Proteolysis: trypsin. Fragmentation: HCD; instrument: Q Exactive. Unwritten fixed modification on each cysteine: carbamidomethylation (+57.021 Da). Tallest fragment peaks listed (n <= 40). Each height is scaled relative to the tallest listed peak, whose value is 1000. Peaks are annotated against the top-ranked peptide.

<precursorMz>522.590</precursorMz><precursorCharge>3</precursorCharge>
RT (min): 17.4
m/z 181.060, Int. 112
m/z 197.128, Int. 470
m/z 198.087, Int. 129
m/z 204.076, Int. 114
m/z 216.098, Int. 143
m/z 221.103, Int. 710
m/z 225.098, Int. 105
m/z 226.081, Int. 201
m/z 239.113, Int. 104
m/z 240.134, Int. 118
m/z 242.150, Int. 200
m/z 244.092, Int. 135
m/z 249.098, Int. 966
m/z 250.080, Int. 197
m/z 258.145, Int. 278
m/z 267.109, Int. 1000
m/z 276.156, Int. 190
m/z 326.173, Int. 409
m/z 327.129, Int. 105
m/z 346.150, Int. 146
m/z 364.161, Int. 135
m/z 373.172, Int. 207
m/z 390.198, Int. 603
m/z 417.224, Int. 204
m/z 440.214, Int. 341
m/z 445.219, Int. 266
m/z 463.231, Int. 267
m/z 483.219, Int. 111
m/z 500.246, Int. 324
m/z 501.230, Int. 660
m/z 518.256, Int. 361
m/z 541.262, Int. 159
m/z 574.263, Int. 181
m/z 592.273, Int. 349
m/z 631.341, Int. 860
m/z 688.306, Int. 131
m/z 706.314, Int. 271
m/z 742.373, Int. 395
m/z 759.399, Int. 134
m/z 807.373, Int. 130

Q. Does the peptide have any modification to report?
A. No, nothing to report.

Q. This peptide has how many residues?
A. Peptide length = 13 residues.

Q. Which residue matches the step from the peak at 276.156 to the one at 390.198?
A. They sit 114.042 apart, and that matches asparagine (N) (residue mass 114.043).

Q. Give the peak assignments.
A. 276.156: y2, 390.198: y3, 518.256: y4, 631.341: y5, 759.399: y6, 267.109: b2, 364.161: b3, 463.231: b4, 592.273: b5, 706.314: b6, 258.145: y2-H2O, 373.172: y3-NH3, 500.246: y4-H2O, 501.230: y4-NH3, 742.373: y6-NH3, 249.098: b2-H2O, 346.150: b3-H2O, 445.219: b4-H2O, 574.263: b5-H2O, 688.306: b6-H2O, 239.113: a2, 197.128: internal-PV, 198.087: internal-NT-H2O, 216.098: internal-NT, 226.081: internal-EN-H2O, 242.150: internal-QL, 244.092: internal-EN, 326.173: internal-PVE, 440.214: internal-PVEN, 541.262: internal-PVENT

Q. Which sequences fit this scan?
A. EHPVENTQLQNEK, probability 0.99

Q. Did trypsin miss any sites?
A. No.

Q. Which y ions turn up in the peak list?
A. y2, y3, y4, y5 and y6.

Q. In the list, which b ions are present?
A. b2, b3, b4, b5 and b6.